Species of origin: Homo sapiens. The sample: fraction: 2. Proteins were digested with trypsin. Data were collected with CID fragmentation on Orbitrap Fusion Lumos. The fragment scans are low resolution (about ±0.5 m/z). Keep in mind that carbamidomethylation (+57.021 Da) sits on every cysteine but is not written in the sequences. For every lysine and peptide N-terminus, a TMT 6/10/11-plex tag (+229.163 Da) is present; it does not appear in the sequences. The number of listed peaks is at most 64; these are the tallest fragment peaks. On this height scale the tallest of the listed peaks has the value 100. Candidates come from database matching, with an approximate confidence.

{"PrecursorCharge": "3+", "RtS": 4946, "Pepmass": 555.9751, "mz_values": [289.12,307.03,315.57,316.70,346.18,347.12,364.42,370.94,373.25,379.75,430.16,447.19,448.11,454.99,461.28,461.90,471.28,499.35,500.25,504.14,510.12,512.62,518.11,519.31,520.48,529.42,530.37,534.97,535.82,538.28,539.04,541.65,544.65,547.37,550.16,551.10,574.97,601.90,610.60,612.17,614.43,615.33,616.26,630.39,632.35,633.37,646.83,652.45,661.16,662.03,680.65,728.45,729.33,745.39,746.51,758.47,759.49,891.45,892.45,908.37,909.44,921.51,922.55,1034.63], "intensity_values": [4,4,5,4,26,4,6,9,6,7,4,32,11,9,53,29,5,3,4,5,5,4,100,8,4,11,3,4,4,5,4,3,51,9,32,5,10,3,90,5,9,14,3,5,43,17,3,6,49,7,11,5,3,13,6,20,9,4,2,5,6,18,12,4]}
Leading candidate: SLVTQYLNATGNR
P(correct): 99%
Mods: only the fixed ones; Theoretical neutral mass: 1664.9049 Da; Mass error: -0.8 ppm; Intensity explained: 72%; Cleavages seen: 9 of 12; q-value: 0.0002; Source protein: Amino acid transporter heavy chain SLC3A2 (SLC3A2, P08195); Location: 417-429; Residues the ladder does not order: S1-V3, N12-R13
Interpreted peaks: {"y2": 289.12, "y3": 346.18, "y7++": 373.25, "y4": 447.19, "y4 isotope": 448.11, "y8++": 454.99, "b6++": 461.28, "y5-H2O": 500.25, "b7++ or y5": 518.11, "b3": 529.42, "b3 isotope": 530.37, "precursor-H2O+++": 550.16, "b8++": 574.97, "b9++": 610.60, "y6-NH3": 615.33, "y6-NH3 isotope": 616.26, "b4": 630.39, "y6": 632.35, "y6 isotope": 633.37, "b10++": 661.16, "b11-H2O++": 680.65, "y7": 745.39, "b5": 758.47, "b5 isotope": 759.49, "y8-NH3": 891.45, "y8-NH3 isotope": 892.45, "y8": 908.37, "b6": 921.51, "b6 isotope": 922.55, "b7": 1034.63}